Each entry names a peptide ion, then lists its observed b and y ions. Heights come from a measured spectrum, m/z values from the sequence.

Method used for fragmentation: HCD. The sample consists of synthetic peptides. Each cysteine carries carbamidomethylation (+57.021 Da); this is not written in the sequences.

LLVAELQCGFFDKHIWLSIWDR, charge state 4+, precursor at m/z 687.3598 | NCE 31
(175.119,18) (y1+) | (227.175,100) (b2+) | (326.244,14) (b3+) | (476.225,9) (y3+) | (526.324,4) (b5+) | (589.309,4) (y4+) | (613.327,8) (y9++) | (660.658,4) (y15+++) | (676.341,27) (y5+) | (703.344,8) (y16+++)
(734.888,6) (y11++) | (741.039,19) (y17+++) | (784.053,21) (y18+++) | (789.425,27) (y6+) | (807.732,51) (y19+++) | (829.922,3) (b14++) | (840.755,81) (y20+++) | (878.449,16) (y21+++) | (881.957,5) (y13++) | (910.468,26) (y14++)
(975.505,52) (y7+) | (990.483,51) (y15++) | (1054.512,22) (y16++) | (1088.589,11) (y8+) | (1111.054,18) (y17++) | (1175.576,9) (y18++) | (1211.094,8) (y19++) | (1225.648,7) (y9+) | (1353.743,4) (y10+)

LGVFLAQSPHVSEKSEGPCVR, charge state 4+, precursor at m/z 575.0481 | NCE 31
(171.113,31) (b2+) | (175.119,5) (y1+) | (266.139,2) (y4++) | (270.181,34) (b3+) | (274.187,1) (y2+) | (294.650,2) (y5++) | (402.687,2) (y7++) | (417.250,14) (b4+) | (434.218,1) (y3+) | (462.226,7) (y12+++)
(466.735,5) (y8++) | (494.577,9) (y13+++) | (523.588,9) (y14+++) | (530.334,2) (b5+) | (531.271,11) (y4+) | (566.274,14) (y15+++) | (574.772,14) (y10++) | (588.292,25) (y5+) | (589.953,65) (y16+++) | (624.306,9) (y11++)
(627.648,56) (y17+++) | (676.670,34) (y18+++) | (692.836,19) (y12++) | (709.693,2) (y19+++) | (717.335,8) (y6+) | (728.700,3) (y20+++) | (741.362,53) (y13++) | (784.878,50) (y14++) | (804.367,16) (y7+) | (848.907,31) (y15++)
(884.426,100) (y16++) | (932.462,5) (y8+) | (932.484,5) (b18++) | (940.968,22) (y17++) | (1014.502,6) (y18++) | (1061.504,2) (y9+) | (1148.536,8) (y10+) | (1247.605,3) (y11+) | (1384.664,1) (y12+) | (1481.717,1) (y13+)

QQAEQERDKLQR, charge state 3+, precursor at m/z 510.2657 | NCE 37
(175.119,18) (y1+) | (208.634,1) (y3++) | (257.124,2) (b2+) | (272.682,1) (y4++) | (303.178,6) (y2+) | (330.195,1) (y5++) | (408.246,14) (y6++) | (416.262,10) (y3+) | (435.707,2) (b7++) | (472.767,13) (y7++)
(536.797,33) (y8++) | (544.357,17) (y4+) | (601.318,33) (y9++) | (613.810,1) (b10++) | (636.836,100) (y10++) | (659.383,7) (y5+) | (677.839,2) (b11++) | (700.866,12) (y11++)

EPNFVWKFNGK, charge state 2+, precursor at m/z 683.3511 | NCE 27
(147.113,11) (y1+) | (204.134,18) (y2+) | (227.103,5) (b2+) | (318.177,16) (y3+) | (341.146,5) (b3+) | (465.246,30) (y4+) | (488.214,8) (b4+) | (513.282,6) (y8++) | (570.303,21) (y9++) | (587.282,8) (b5+)
(593.341,35) (y5+) | (610.298,9) (b10++) | (618.830,43) (y10++) | (773.362,4) (b6+) | (779.420,100) (y6+) | (878.488,50) (y7+) | (1025.557,16) (y8+) | (1048.525,2) (b8+) | (1139.600,14) (y9+) | (1219.589,5) (b10+)

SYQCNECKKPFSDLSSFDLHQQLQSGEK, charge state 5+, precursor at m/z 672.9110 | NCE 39
(147.113,87) (y1+) | (251.103,43) (b2+) | (276.155,16) (y2+) | (333.177,50) (y3+) | (379.161,10) (b3+) | (420.209,100) (y4+) | (527.767,58) (y9++) | (548.267,35) (y5+) | (584.309,28) (y10++) | (641.823,16) (y11++)
(661.352,40) (y6+) | (715.357,16) (y12++) | (758.873,11) (y13++) | (789.410,32) (y7+) | (822.843,6) (b13++) | (917.469,43) (y8+) | (1054.528,26) (y9+) | (1167.612,9) (y10+)

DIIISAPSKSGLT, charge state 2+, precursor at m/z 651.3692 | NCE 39
(120.066,6) (y1+) | (229.118,100) (b2+) | (233.150,1) (y2+) | (342.202,36) (b3+) | (345.195,3) (y7++) | (377.203,1) (y4+) | (380.714,1) (y8++) | (455.286,3) (b4+) | (505.298,10) (y5+) | (592.330,4) (y6+)
(613.356,2) (b6+) | (689.383,27) (y7+) | (760.420,5) (y8+) | (847.452,6) (y9+) | (960.536,2) (y10+) | (1069.589,1) (b11+) | (1073.620,1) (y11+)

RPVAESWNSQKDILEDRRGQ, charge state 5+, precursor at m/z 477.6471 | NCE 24
(147.076,25) (y1+) | (212.637,3) (b4++) | (254.161,34) (b2+) | (258.654,9) (y4++) | (277.158,3) (b5++) | (316.167,7) (y5++) | (320.674,3) (b6++) | (353.230,57) (b3+) | (410.558,2) (y10+++) | (424.267,46) (b4+)
(437.230,6) (y7++) | (453.244,6) (y11+++) | (482.255,12) (y12+++) | (493.773,8) (y8++) | (520.269,35) (y13+++) | (551.286,8) (y9++) | (553.309,24) (b5+) | (582.296,40) (y14+++) | (611.306,100) (y15+++) | (615.333,7) (y10++)
(640.341,5) (b6+) | (654.321,35) (y16+++) | (678.000,12) (y17+++) | (679.363,6) (y11++) | (722.879,7) (y12++) | (779.900,8) (y13++) | (826.421,2) (b7+)

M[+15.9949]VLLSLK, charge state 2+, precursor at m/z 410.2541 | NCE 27
(147.113,24) (y1+) | (247.111,22) (b2+) | (260.197,13) (y2+) | (287.202,4) (y5++) | (347.229,38) (y3+) | (360.195,16) (b3+) | (460.313,46) (y4+) | (473.279,2) (b4+) | (560.311,1) (b5+) | (573.397,100) (y5+)
(672.465,21) (y6+)

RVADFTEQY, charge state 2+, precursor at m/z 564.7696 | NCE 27
(182.081,50) (y1+) | (256.177,2) (b2+) | (295.158,1) (b5++) | (310.140,23) (y2+) | (327.214,5) (b3+) | (345.682,6) (b6++) | (410.203,6) (b7++) | (439.182,2) (y3+) | (442.241,29) (b4+) | (474.233,1) (b8++)
(540.230,1) (y4+) | (589.309,45) (b5+) | (687.298,1) (y5+) | (690.357,70) (b6+) | (819.400,100) (b7+) | (947.458,54) (b8+)

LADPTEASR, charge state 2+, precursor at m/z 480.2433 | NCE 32
(175.119,34) (y1+) | (185.128,33) (b2+) | (262.151,6) (y2+) | (300.155,16) (b3+) | (330.669,33) (y6++) | (333.188,13) (y3+) | (388.183,5) (y7++) | (462.231,14) (y4+) | (563.278,17) (y5+) | (660.331,100) (y6+)
(775.358,42) (y7+) | (846.395,57) (y8+)